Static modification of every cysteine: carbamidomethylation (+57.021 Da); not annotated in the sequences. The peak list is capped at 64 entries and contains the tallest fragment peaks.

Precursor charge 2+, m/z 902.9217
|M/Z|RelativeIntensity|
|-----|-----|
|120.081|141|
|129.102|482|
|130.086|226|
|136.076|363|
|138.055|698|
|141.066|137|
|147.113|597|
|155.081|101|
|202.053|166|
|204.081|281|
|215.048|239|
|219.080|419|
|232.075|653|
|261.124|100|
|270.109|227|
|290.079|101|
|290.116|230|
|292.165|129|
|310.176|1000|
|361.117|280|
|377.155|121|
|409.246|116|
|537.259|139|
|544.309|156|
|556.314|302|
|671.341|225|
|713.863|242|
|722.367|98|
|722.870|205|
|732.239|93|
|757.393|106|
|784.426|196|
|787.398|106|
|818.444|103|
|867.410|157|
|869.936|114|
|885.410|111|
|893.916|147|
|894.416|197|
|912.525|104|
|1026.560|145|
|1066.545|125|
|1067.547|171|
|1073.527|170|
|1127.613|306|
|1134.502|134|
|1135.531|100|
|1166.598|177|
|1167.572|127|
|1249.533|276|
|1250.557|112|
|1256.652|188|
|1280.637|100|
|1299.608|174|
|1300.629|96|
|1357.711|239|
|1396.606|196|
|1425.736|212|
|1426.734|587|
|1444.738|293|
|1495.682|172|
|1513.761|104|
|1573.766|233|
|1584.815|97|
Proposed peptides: {"ACESTETNKIDFVYK": "very high, 99%"}
Chemical formula: C78H121N19O28S; Mass error: -3.4 ppm; Share of listed intensity explained: 64%; Backbone bonds with an ion: 14 of 14; Protein match: Complement C3 (LOC127354389, A0A8C4HN87); Organism: Dicentrarchus labrax; Precursor neutral mass: 1803.829 Da
Fragment matches: 310.18 (y2); 232.08 (b2); 147.11 (y1); 1426.73 (y12-H2O); 129.10 (y1-H2O); 136.08 (Imm-Y); 1127.61 (y9); 556.31 (y4); 1444.74 (y12); 204.08 (a2); 361.12 (b3); 1249.53 (b11); 713.86 (y12-H2O++); 1357.71 (y11); 1573.77 (y13); 130.09 (y1-NH3); 671.34 (y5); 722.87 (y12++); 894.42 (parent-NH3++); 1396.61 (b12); 784.43 (y6); 1256.65 (y10); 1495.68 (b13); 867.41 (y14++); 893.92 (parent-H2O++); 1026.56 (y8); 120.08 (Imm-F); 1134.50 (b10); 292.17 (y2-H2O); 409.25 (y3); 787.40 (y13++); 912.53 (y7); 290.08 (internal-CE)

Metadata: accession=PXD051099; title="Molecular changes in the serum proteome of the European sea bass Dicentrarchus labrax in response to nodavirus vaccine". Material from Dicentrarchus labrax was analysed. Conditions of this sample: material: blood serum. Digestion protease: trypsin. Acquired on Orbitrap Exploris 480.